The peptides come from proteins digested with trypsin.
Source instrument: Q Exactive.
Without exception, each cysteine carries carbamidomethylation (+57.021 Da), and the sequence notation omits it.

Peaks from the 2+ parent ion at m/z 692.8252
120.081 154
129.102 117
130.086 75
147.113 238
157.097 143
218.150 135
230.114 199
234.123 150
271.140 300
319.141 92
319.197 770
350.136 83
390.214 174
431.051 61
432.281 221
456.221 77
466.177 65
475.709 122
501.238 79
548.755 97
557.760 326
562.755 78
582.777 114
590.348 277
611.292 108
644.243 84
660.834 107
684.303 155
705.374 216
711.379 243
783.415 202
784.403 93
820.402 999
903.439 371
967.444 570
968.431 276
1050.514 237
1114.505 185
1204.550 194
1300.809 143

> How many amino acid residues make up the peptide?
Residues: 13.

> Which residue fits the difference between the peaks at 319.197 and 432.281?
The gap equals 113.084 and corresponds to leucine or isoleucine (L/I), which has a residue mass of 113.084.

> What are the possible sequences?
VGNFM[Oxidation]DDSAITAK
Conf.: 0.99
Competing matches: nothing close

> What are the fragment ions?
y1 = 147.11 | y2 = 218.15 | y3 = 319.20 | y4 = 432.28 | y6 = 590.35 | y7 = 705.37 | y8 = 820.40 | y9 = 967.44 | y10 = 1114.51 | y10(2+) = 557.76 | b2 = 157.10 | b3 = 271.14 | y1-NH3 = 130.09 | y9-CH4SO = 903.44 | y9-NH3(2+) = 475.71 | y10-CH4SO = 1050.51 | y10-H2O(2+) = 548.76 | a2 = 129.10 | parent-NH3(2+) = 684.30 | int. GNF = 319.14 | int. GNFM[Oxidation] = 466.18 | Imm-F = 120.08